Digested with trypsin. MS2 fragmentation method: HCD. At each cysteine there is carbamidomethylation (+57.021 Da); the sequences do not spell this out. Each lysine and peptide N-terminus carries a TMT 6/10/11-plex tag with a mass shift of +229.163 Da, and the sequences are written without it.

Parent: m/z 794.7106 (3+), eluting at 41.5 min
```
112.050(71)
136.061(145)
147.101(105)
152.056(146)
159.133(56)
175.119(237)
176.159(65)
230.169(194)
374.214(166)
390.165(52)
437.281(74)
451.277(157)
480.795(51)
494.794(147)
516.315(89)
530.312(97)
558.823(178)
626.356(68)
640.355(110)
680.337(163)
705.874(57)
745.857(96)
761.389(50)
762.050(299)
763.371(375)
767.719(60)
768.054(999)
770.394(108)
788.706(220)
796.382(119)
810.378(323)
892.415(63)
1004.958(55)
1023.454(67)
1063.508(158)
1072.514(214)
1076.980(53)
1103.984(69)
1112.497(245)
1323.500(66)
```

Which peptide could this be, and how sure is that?
  AGKGESAGY(+79.97)MEPYEAQR	high, 99%

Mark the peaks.
175.119 [y1]; 374.214 [y3]; 763.371 [y6]; 892.415 [y7]; 1023.454 [y8]; 1323.500 [y10]; 451.277 [b5²⁺]; 494.794 [b6²⁺]; 530.312 [b7²⁺]; 558.823 [b8²⁺]; 680.337 [b9²⁺]; 745.857 [b10²⁺]; 810.378 [b11²⁺]; 1004.958 [b14²⁺]; 762.050 [p-H3PO4³⁺]; 788.706 [p-H2O³⁺]; 390.165 [int EPY]; 230.169 [tag ion]

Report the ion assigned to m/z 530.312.
m/z 530.312 is b7²⁺: the first 7 residues (AGKGESA), charge 2+.

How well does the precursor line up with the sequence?
Computed m/z 794.7116, giving -1.2 ppm error.